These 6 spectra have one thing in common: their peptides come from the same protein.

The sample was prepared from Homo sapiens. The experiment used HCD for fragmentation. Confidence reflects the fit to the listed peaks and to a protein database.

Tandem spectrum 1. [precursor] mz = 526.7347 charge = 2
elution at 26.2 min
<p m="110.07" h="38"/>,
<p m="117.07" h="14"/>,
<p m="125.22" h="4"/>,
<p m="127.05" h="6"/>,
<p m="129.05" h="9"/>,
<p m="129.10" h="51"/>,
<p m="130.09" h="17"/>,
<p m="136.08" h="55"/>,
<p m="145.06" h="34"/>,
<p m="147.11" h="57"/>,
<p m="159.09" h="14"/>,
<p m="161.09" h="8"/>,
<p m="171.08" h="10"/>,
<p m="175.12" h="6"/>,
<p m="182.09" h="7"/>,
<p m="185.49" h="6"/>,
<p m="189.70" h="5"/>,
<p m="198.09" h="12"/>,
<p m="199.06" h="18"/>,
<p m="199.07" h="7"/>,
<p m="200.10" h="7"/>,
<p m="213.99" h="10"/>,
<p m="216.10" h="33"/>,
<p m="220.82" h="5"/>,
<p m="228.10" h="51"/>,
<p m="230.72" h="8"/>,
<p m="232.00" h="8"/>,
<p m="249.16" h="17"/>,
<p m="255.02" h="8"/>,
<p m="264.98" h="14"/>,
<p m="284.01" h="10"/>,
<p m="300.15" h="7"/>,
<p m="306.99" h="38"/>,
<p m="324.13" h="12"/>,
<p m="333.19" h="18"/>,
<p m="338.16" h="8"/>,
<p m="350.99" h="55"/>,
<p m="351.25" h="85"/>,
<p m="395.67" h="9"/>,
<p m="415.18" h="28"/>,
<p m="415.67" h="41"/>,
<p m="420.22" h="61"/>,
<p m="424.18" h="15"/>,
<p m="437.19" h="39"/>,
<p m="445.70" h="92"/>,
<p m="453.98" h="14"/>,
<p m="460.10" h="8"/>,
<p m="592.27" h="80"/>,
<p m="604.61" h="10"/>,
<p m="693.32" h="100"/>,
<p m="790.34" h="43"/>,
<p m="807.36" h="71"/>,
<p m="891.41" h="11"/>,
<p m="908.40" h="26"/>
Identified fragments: 117.07: a2 | 127.05: b2-H2O | 129.10: y1-H2O | 130.09: y1-NH3 | 145.06: b2 | 147.11: y1 | 159.09: immonium W | 198.09: internal TN-H2O | 216.10: internal TN | 228.10: b3-H2O | 333.19: y2 | 338.16: y6-H2O++ | 395.67: y7-NH3++ | 420.22: y3 | 445.70: y8-H2O++ | 592.27: y5 | 693.32: y6 | 790.34: y7-NH3 | 807.36: y7 | 908.40: y8
Sequences that fit:
  GSTNTGDSWK - 99%

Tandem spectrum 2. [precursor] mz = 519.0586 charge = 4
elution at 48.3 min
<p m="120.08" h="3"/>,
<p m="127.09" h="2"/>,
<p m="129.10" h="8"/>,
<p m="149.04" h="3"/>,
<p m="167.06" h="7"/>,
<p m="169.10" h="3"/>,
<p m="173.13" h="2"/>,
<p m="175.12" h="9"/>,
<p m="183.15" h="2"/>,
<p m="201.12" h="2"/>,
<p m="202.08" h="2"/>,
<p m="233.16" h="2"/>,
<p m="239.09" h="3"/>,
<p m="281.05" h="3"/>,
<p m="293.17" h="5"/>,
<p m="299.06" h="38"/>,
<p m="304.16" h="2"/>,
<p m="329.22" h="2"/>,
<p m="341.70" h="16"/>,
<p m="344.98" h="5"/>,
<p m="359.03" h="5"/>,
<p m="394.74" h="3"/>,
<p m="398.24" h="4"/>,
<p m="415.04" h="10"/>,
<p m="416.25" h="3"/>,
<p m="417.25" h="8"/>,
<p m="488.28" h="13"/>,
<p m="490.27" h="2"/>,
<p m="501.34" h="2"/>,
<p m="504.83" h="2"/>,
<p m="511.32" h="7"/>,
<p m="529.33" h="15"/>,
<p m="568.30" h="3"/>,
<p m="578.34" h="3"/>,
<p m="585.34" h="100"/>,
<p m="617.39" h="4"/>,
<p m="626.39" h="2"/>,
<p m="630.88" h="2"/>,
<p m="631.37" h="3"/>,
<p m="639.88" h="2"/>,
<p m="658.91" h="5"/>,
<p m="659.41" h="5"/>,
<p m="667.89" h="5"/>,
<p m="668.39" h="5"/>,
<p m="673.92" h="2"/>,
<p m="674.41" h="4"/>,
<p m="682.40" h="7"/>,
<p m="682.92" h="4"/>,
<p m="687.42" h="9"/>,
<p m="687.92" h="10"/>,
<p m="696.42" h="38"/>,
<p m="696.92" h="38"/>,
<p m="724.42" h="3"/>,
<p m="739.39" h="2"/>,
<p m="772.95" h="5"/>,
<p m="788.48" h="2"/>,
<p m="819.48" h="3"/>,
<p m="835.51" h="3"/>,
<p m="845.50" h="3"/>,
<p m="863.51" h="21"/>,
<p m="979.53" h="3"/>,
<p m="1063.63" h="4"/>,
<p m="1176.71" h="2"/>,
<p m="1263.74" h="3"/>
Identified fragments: 169.10: internal PA | 173.13: internal SL-CO | 175.12: y1 | 201.12: internal SL | 293.17: y5++ | 304.16: y2 | 329.22: b3 | 341.70: y6++ | 398.24: b4-H2O | 416.25: b4 | 417.25: y3 | 488.28: y4 | 501.34: a5 | 504.83: b9++ | 511.32: b5-H2O | 529.33: b5 | 568.30: y5-NH3 | 585.34: y5 | 617.39: b12++ | 626.39: b6 | 658.91: b13-H2O++ | 659.41: b13-H2O++ iso1 | 667.89: y13++ | 668.39: y13++ iso1 | 687.42: b14-H2O++ | 687.92: b14-H2O++ iso1 | 696.42: b14++ | 696.92: b14++ iso1 | 724.42: y14++ | 772.95: y15++
Sequences that fit:
  KSLSLPILRPAGTGPPALER - 99%

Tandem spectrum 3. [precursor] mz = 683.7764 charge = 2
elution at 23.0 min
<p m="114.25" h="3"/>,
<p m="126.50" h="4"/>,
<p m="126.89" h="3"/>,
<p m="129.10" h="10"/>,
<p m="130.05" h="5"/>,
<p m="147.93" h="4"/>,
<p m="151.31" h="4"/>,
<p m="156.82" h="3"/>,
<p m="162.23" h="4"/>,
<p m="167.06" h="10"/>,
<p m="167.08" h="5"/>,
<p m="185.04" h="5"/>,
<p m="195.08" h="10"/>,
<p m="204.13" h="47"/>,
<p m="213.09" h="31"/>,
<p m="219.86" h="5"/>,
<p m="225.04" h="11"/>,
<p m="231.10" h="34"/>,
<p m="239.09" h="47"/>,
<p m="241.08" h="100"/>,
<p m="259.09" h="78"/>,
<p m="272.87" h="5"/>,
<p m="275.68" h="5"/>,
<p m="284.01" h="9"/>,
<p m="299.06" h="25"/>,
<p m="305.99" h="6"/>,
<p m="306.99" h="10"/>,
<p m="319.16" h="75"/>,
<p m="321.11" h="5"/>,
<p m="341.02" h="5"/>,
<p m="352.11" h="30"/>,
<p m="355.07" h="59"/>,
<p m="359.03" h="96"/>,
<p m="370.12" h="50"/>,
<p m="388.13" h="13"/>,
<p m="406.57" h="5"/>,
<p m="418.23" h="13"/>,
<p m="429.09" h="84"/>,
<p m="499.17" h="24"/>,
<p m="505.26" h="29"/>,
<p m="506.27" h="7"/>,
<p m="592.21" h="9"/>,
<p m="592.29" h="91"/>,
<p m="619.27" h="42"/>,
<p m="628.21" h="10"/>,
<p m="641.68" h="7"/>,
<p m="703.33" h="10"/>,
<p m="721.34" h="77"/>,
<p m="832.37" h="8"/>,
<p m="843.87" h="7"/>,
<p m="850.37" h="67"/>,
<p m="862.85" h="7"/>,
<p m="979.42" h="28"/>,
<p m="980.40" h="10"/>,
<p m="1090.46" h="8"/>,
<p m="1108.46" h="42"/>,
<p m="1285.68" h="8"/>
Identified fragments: 129.10: y1-H2O | 204.13: y2 | 231.10: a2 | 241.08: b2-H2O | 259.09: b2 | 319.16: y3 | 370.12: b3-H2O | 388.13: b3 | 418.23: y4 | 499.17: b4-H2O | 505.26: y5 | 592.29: y6 | 628.21: b5-H2O | 703.33: y7-H2O | 721.34: y7 | 832.37: y8-H2O | 850.37: y8 | 979.42: y9 | 1090.46: y10-H2O | 1108.46: y10
Sequences that fit:
  EEEEEESSVDGK - 99%

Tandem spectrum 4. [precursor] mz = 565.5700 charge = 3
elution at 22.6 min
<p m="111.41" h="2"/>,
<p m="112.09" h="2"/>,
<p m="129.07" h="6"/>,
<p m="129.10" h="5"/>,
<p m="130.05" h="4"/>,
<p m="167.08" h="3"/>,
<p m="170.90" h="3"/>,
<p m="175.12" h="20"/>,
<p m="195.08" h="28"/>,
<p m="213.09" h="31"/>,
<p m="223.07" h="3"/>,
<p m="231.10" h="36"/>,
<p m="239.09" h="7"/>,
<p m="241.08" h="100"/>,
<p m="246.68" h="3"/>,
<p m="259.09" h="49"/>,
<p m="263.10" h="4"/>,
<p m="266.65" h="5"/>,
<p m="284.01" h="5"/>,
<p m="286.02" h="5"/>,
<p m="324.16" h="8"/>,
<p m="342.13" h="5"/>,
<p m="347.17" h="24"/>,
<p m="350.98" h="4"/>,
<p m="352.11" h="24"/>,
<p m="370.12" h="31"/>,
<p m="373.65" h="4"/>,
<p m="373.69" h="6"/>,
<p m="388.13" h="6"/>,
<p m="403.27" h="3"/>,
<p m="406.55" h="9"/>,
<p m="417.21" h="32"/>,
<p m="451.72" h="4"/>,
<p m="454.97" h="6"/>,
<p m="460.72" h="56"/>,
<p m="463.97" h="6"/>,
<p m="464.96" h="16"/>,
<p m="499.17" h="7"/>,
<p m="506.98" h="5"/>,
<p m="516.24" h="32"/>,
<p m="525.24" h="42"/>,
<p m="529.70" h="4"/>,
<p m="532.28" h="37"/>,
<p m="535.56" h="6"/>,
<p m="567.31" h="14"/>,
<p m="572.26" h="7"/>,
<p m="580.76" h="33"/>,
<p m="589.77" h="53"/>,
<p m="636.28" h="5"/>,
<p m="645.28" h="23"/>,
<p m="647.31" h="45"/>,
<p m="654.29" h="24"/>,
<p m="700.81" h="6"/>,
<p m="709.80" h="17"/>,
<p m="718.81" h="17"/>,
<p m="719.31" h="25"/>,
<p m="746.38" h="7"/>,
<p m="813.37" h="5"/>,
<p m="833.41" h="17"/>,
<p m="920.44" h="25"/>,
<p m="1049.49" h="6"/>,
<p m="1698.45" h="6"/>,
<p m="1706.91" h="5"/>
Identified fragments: 112.09: immonium R-NH3 | 175.12: y1 | 231.10: a2 | 241.08: b2-H2O | 259.09: b2 | 266.65: y5++ | 324.16: y6++ | 347.17: y3 | 370.12: b3-H2O | 373.69: y7++ | 388.13: b3 | 417.21: y8++ | 451.72: y9-H2O++ | 460.72: y9++ | 499.17: b4-H2O | 516.24: y10-H2O++ | 525.24: y10++ | 532.28: y5 | 580.76: y11-H2O++ | 589.77: y11++ | 645.28: y12-H2O++ | 647.31: y6 | 654.29: y12++ | 709.80: y13-H2O++ | 718.81: y13++ | 719.31: y13++ iso1 | 746.38: y7 | 833.41: y8 | 920.44: y9 | 1049.49: y10
Sequences that fit:
  EEEEEESSVDGKGDR - 99%

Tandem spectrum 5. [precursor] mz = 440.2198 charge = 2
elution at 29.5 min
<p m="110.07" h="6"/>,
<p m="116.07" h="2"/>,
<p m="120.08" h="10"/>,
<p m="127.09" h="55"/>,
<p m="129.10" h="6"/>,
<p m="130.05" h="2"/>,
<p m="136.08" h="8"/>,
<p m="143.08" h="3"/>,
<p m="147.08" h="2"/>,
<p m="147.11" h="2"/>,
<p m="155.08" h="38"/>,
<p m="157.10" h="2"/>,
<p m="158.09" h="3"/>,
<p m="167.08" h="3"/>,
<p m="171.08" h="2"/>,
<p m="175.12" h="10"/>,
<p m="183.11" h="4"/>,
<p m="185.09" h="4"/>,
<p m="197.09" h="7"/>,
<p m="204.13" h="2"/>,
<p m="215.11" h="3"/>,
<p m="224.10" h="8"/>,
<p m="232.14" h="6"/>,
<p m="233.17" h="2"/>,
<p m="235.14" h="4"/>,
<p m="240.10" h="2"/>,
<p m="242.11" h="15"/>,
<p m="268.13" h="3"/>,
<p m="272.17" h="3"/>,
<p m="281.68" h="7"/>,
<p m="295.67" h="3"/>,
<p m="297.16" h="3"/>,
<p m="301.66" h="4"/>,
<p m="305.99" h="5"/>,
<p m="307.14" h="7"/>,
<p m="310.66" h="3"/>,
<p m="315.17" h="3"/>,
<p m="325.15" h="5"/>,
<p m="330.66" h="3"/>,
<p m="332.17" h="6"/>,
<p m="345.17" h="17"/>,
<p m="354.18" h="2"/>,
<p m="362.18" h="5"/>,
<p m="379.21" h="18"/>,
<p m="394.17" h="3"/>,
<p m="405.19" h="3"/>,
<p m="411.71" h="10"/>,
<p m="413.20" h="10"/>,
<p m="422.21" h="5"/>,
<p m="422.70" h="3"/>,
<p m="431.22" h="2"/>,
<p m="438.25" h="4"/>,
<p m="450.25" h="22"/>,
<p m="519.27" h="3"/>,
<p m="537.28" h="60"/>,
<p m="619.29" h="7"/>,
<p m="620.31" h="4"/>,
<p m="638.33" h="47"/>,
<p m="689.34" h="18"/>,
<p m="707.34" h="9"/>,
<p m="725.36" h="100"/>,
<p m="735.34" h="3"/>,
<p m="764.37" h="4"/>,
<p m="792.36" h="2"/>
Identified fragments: 120.08: immonium F | 127.09: a2 | 155.08: b2 | 157.10: internal PS-CO | 158.09: y1-NH3 | 167.08: internal PS-H2O | 175.12: y1 | 185.09: internal PS | 215.11: y2-NH3 | 224.10: b3-H2O | 232.14: y2 | 242.11: b3 | 310.66: y6-H2O++ | 325.15: b4-H2O | 354.18: y7-H2O++ | 362.18: y3-NH3 | 379.21: y3 | 411.71: y8++ | 431.22: p-H2O++ | 450.25: y4 | 519.27: y5-H2O | 537.28: y5 | 620.31: y6-H2O | 638.33: y6 | 707.34: y7-H2O | 725.36: y7
Sequences that fit:
  GPSTSAFGR - 99%

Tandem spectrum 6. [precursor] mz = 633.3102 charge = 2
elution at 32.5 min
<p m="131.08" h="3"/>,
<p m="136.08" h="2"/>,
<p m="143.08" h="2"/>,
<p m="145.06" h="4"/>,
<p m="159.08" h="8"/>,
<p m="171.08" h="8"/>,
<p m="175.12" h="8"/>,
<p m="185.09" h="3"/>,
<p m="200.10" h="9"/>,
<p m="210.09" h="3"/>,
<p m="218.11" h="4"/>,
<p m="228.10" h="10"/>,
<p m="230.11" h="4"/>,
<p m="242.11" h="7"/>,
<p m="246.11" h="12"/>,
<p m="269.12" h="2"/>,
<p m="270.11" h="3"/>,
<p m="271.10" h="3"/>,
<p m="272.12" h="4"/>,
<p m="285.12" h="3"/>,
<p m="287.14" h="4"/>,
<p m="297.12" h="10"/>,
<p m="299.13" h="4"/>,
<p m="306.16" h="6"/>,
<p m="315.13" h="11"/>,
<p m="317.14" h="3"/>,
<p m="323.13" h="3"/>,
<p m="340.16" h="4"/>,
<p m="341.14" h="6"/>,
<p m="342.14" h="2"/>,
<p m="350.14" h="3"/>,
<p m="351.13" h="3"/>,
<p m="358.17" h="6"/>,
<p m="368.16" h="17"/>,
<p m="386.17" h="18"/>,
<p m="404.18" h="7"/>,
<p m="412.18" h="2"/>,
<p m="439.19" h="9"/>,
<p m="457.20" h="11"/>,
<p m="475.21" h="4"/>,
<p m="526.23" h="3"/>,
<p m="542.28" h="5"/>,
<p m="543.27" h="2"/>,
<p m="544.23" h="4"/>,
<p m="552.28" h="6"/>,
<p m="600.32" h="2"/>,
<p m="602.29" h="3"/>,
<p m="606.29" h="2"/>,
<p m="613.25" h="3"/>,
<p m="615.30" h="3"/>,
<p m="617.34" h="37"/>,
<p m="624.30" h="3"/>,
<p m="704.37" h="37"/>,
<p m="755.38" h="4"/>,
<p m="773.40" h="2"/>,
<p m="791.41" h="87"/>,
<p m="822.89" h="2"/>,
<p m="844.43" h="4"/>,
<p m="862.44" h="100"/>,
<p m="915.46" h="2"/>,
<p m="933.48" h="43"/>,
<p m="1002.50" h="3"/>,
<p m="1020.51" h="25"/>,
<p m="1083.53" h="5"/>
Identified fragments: 131.08: internal GT-CO | 143.08: internal AA | 145.06: b2 | 159.08: internal GT | 175.12: y1 | 185.09: internal SP | 218.11: a3 | 228.10: b3-H2O | 230.11: internal SAA | 246.11: b3 | 272.12: internal SSP | 306.16: y2 | 315.13: b4-H2O | 317.14: internal GTSA | 386.17: b5-H2O | 404.18: b5 | 457.20: b6-H2O | 475.21: b6 | 544.23: b7-H2O | 552.28: y11-H2O++ | 600.32: y5-NH3 | 617.34: y5 | 624.30: p-H2O++ | 704.37: y6 | 773.40: y7-H2O | 791.41: y7 | 844.43: y8-H2O | 862.44: y8 | 915.46: y9-H2O | 933.48: y9 | 1002.50: y10-H2O | 1020.51: y10
Sequences that fit:
  SGTSAASSPTIMR - 99%

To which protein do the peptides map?
Pleckstrin homology domain-containing family G member 5 (PLEKHG5, O94827).

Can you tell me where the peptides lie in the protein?
EEEEEESSVDGK (38-49), EEEEEESSVDGKGDR (38-52), KSLSLPILRPAGTGPPALER (165-184), GSTNTGDSWK (234-243), GPSTSAFGR (257-265), SGTSAASSPTIMR (727-739).

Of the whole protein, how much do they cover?
Coverage = 67/1006 residues = 7%.